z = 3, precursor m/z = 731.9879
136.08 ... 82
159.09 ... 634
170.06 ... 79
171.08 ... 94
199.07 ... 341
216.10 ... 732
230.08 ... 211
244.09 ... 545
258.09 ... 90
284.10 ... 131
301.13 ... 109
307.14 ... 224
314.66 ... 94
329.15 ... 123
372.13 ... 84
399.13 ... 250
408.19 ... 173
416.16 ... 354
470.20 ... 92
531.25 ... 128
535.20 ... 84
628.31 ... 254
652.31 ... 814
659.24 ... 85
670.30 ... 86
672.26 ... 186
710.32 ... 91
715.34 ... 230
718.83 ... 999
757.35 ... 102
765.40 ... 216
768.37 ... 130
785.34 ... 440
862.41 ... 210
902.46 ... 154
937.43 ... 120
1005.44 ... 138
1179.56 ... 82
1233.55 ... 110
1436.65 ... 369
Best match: [Carbamidomethyl]-GEWNDVPC[Carbamidomethyl]NYHLPFTC[Carbamidomethyl]K, medium, 65%; alternatively GE[Carbamidomethyl]WNDVPC[Carbamidomethyl]NYHLPFTC[Carbamidomethyl]K, very low, 5%; alternatively other, very low, 30%
Matched peaks under the best match: 136.08 (imm(Y)), 159.09 (imm(W)), 216.10 (a2+), 230.08 (ND internal), 244.09 (b2+), 258.09 (PC[Carbamidomethyl] internal), 301.13 (WN internal), 307.14 (y2+), 329.15 (NDV internal), 372.13 (PC[Carbamidomethyl]N internal), 408.19 (y3+), 416.16 (WND internal), 535.20 (PC[Carbamidomethyl]NY internal), 652.31 (y5+), 659.24 (b5+), 670.30 (y10++), 672.26 (PC[Carbamidomethyl]NYH internal), 710.32 (y11-NH3++), 718.83 (y11++), 765.40 (y6+), 768.37 (y12++), 785.34 (PC[Carbamidomethyl]NYHL internal), 902.46 (y7+), 1179.56 (y9+), 1436.65 (y11+)

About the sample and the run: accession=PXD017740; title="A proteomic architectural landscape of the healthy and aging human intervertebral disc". Species: Homo sapiens. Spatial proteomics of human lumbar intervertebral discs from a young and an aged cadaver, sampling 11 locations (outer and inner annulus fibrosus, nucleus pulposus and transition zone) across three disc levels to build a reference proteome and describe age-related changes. Conditions of this sample: material: intervertebral disc; extract: 4M guanidine hydrochloride extract, tryptic peptides; fraction: high pH reversed-phase fraction 2. Protease: trypsin. Fragmentation: HCD; instrument: Orbitrap Fusion Lumos.